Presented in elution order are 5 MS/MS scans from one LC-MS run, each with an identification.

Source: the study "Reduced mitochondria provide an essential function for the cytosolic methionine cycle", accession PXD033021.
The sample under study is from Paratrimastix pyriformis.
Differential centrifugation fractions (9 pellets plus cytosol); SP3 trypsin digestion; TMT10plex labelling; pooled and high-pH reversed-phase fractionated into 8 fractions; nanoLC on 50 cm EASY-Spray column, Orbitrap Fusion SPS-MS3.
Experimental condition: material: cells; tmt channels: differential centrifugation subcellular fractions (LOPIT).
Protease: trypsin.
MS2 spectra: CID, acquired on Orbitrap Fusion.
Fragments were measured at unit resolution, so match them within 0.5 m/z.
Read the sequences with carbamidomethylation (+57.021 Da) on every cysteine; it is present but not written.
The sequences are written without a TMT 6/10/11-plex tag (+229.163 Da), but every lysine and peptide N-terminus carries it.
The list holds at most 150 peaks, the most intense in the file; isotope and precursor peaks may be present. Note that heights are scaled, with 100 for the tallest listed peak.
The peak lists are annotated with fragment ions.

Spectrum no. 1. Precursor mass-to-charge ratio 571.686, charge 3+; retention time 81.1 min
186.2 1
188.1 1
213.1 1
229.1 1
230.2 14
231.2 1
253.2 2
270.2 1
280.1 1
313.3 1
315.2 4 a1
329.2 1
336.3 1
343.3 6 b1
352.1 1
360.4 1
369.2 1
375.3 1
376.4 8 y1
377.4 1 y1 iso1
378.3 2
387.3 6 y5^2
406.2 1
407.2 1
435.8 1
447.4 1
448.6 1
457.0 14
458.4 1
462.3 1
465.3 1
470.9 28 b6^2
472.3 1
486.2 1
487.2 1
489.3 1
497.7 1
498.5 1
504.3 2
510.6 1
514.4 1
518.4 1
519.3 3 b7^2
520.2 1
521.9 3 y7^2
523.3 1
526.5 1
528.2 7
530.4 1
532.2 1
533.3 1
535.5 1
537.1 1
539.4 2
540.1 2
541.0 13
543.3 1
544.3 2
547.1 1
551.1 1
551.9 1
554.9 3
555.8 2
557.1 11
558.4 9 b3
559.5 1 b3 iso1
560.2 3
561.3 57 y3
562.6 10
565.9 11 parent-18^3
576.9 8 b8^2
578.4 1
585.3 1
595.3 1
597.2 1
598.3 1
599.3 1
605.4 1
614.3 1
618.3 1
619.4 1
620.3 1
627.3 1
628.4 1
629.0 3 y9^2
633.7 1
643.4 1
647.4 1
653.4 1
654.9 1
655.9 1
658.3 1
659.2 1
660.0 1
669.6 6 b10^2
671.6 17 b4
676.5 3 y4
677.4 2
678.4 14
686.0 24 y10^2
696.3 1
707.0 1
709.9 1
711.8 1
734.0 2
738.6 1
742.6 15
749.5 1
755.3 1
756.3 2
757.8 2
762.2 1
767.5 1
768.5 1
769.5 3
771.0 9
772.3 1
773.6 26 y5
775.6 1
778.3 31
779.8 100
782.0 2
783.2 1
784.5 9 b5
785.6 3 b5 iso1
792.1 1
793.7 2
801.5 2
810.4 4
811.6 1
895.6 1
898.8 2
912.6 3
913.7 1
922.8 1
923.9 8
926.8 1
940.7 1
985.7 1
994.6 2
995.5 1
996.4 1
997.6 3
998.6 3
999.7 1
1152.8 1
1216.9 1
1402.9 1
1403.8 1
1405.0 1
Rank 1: INTLIRPDGQK [99%]
Monoisotopic mass: 1712.0350 Da; Protein match: 60S ribosomal protein L25 (PAPYR_9730, A0ABQ8UET1)

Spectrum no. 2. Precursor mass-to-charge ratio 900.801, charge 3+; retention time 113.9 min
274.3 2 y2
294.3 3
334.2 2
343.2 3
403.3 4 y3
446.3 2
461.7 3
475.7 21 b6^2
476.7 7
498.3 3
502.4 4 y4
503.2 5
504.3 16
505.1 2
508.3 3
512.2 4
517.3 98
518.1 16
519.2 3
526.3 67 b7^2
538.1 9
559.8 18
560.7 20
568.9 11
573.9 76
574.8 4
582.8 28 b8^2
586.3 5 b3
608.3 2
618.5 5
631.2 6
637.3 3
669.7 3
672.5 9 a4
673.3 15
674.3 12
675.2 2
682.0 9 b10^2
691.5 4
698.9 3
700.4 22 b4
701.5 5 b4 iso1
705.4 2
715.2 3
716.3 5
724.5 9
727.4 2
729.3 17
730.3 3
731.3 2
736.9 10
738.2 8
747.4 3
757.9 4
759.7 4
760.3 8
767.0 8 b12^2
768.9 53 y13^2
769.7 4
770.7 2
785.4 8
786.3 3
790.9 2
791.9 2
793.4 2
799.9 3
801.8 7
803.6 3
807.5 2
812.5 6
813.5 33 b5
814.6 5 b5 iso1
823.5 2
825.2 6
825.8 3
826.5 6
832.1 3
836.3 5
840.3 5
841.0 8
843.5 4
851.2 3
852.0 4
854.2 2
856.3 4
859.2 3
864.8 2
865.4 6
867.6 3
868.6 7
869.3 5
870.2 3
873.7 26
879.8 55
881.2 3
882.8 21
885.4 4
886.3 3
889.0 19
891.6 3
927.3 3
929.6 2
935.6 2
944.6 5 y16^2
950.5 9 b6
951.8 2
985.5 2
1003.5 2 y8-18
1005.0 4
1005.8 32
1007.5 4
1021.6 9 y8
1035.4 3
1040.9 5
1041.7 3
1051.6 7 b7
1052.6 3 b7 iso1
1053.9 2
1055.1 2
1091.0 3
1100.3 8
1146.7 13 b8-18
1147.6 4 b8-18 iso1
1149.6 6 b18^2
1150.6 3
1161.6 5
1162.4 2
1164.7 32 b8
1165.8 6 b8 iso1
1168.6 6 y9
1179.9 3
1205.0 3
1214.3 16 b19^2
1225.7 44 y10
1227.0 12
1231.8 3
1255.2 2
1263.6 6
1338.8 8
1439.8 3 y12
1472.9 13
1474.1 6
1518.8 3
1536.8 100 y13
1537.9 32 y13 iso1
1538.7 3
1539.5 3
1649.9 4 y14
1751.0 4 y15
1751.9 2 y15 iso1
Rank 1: LNENIHTIPTIGFNM(ox)EEVEVR [99%]
Monoisotopic mass: 2699.3792 Da; Protein match: ADP-ribosylation factor 1 (PAPYR_8108, A0ABQ8UBF6)

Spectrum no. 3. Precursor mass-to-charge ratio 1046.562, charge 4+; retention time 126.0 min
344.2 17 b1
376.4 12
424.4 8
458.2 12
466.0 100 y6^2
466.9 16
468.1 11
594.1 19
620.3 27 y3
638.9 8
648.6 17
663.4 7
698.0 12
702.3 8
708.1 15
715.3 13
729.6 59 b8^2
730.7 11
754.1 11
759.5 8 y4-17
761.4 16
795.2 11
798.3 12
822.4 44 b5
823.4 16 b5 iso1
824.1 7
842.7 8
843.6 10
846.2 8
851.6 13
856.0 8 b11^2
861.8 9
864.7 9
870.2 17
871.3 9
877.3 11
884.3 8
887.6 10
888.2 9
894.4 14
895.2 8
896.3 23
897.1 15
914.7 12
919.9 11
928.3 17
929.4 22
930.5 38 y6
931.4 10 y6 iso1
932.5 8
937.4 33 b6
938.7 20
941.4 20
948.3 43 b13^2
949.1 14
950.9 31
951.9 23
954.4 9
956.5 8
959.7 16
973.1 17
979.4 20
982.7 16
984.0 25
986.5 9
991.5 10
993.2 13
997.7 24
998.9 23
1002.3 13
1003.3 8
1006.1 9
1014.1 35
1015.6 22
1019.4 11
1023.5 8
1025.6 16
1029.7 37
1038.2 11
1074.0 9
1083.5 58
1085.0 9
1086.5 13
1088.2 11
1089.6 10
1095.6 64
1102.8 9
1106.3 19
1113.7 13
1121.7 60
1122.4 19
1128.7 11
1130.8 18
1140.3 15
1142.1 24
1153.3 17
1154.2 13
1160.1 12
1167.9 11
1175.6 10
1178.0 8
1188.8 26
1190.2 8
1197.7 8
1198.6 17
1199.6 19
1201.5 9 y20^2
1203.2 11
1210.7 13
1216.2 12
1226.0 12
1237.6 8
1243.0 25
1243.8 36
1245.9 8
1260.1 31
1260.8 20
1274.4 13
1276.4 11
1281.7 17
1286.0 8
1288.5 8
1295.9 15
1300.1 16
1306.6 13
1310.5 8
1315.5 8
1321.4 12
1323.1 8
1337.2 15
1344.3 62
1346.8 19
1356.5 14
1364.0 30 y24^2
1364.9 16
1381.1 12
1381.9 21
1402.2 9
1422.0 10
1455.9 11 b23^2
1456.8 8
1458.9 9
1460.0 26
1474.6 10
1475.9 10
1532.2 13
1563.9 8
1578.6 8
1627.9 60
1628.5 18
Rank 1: NLHLDDKYPGVANVTGEISEVEAVEDGPRPFK [99%]
Monoisotopic mass: 4182.2206 Da; Protein match: 60S ribosomal protein L5 (PAPYR_5505, A0ABQ8UHN3)

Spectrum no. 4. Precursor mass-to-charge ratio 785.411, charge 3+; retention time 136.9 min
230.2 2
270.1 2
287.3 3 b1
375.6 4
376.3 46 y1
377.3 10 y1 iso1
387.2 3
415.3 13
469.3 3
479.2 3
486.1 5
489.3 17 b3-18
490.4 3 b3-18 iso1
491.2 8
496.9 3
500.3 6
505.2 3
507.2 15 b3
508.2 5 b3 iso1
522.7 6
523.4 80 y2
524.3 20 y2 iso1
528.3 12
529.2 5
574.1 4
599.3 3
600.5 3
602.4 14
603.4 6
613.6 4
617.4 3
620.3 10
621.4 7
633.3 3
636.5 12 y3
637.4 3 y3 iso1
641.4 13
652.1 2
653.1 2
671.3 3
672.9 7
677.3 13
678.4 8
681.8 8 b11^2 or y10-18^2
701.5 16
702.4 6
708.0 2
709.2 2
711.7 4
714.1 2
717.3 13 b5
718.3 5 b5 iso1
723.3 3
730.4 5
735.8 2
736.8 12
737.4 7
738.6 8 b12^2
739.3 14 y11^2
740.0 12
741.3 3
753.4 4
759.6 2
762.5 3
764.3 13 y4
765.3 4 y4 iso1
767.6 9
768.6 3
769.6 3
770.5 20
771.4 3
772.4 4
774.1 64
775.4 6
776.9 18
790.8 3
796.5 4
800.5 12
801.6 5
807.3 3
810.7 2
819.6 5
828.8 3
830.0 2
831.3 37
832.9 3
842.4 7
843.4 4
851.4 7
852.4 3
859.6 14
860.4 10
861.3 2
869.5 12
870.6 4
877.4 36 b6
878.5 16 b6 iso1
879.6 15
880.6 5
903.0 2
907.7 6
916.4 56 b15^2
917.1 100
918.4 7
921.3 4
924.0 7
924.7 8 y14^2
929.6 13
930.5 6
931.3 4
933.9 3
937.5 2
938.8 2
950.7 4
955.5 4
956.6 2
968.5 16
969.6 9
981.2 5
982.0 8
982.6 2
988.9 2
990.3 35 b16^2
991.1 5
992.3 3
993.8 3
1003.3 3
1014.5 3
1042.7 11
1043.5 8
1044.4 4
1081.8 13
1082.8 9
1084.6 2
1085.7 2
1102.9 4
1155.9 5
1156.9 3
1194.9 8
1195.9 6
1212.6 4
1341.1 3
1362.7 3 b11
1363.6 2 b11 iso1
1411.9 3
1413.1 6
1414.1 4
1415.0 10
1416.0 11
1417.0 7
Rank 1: GGYPLCPGDSEIDQLFK [99%]
Monoisotopic mass: 2353.2030 Da; Protein match: cyclin-dependent kinase (PAPYR_7368, A0ABQ8UHM5)

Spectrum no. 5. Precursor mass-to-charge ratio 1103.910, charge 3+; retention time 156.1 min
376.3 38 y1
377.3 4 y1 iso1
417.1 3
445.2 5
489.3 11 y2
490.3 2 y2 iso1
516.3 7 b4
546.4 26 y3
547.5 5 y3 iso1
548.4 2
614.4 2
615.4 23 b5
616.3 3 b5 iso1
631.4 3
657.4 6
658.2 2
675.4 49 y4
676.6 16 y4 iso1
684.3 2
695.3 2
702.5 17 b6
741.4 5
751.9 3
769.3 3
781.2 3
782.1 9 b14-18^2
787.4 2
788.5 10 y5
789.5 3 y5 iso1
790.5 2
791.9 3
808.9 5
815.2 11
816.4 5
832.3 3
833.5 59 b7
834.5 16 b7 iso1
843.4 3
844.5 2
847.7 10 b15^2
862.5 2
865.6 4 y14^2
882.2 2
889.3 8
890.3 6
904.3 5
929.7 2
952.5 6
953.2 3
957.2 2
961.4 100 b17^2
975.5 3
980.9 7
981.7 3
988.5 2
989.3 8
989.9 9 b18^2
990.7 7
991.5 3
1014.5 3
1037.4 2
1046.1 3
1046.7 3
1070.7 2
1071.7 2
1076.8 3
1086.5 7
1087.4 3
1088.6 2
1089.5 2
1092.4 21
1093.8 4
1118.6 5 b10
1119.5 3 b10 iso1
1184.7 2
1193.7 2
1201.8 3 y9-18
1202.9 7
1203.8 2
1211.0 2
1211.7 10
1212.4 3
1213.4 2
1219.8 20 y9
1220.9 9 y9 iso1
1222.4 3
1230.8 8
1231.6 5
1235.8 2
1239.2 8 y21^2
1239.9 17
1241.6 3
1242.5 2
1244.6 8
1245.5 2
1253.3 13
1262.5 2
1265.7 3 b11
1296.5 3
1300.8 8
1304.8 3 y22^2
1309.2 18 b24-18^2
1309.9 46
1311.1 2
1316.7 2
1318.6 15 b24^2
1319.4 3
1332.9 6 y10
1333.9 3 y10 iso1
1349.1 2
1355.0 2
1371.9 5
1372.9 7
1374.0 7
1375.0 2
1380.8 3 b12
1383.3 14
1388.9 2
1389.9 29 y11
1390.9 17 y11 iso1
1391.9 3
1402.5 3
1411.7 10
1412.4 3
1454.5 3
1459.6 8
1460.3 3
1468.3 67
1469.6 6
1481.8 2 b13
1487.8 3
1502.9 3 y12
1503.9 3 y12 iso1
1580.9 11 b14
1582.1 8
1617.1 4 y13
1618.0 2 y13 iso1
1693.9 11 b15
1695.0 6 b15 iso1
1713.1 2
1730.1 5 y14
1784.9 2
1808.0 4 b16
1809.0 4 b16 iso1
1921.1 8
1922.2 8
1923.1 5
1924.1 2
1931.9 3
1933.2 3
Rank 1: SGAAVSMPGMM(ox)DTVLNLGLNDTTIEGLK [85%]; alternatively SGAAVSMPGM(ox)MDTVLNLGLNDTTIEGLK [15%]
Same sequence; the site is what is uncertain.
Monoisotopic mass: 3308.7072 Da; Protein match: Pyruvate, phosphate dikinase (PPDK, A0SNX6)